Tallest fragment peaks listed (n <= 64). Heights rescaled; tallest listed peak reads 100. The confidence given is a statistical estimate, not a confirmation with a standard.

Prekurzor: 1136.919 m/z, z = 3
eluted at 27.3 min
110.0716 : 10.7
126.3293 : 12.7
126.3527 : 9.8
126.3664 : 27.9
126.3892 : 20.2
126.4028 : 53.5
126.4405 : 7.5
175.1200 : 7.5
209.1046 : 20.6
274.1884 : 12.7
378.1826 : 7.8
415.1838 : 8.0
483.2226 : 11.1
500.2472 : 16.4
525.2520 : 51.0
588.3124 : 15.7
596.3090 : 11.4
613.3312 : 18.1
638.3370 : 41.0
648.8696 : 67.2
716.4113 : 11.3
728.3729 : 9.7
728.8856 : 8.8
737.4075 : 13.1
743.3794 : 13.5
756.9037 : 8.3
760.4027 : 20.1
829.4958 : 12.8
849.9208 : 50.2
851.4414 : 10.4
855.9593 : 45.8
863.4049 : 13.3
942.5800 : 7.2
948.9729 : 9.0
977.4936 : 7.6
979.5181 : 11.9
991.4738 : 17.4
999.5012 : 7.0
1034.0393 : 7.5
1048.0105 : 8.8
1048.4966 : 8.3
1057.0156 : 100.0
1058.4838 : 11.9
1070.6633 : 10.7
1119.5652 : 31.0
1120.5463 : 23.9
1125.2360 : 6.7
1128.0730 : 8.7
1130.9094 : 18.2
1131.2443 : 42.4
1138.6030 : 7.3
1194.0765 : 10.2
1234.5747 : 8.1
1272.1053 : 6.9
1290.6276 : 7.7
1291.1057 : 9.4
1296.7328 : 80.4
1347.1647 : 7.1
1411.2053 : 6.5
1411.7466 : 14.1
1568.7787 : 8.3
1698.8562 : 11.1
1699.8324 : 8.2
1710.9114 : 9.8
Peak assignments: 175.12 is y1 +R | 274.19 is y2 +V | 588.31 is y5 +GQE | 716.41 is y6 +K | 829.50 is y7 +I | 942.58 is y8 +I | 1296.73 is y12 | 648.87 is y12++ | 1411.75 is y13 +D | 756.90 is y14++ +T | 1710.91 is y16 +PT | 855.96 is y16++ | 977.49 is y19++ +GGE | 1034.04 is y20++ +L | 209.10 is b2 +HA | 728.37 is b12++ | 1698.86 is b15 +GGE | 849.92 is b15++ | 948.97 is b17++ +PT | 999.50 is b18++ +T | 1057.02 is b19++ +D | 1290.63 is b24++ | 1347.16 is b25++ +I | 1411.21 is b26++ +K | 1048.01 is b19-H2O++ | 1048.50 is b19-NH3++ | 1130.91 is parent-H2O+++ | 1131.24 is parent-NH3+++ | 415.18 is int PTTD | 110.07 is imm. H
ID: HAEMFAERIKELGGEPTTDPEGAIIKGQEVR
Confidence in the match: fairly high, 90%
Molecular formula: C147H238N42O49S; Bond coverage: 13 of 30; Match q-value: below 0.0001; Protein: Bacterioferritin (bfr, Q72C87); Residues whose order the peaks leave open: H1-A2, E3-E11, G13-E15, P16-T17, P20-A23, G27-E29

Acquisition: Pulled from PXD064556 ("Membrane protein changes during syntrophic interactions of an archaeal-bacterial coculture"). Organisms in this study: Nitratidesulfovibrio vulgaris str. Hildenborough and Methanococcus maripaludis S2. Sample details: material: whole cells; medium: CCMA medium, anaerobic, 37 °C; time: stationary phase. Peptides were produced with trypsin as the protease. The spectra come from Orbitrap Exploris 480, and fragmentation was by HCD.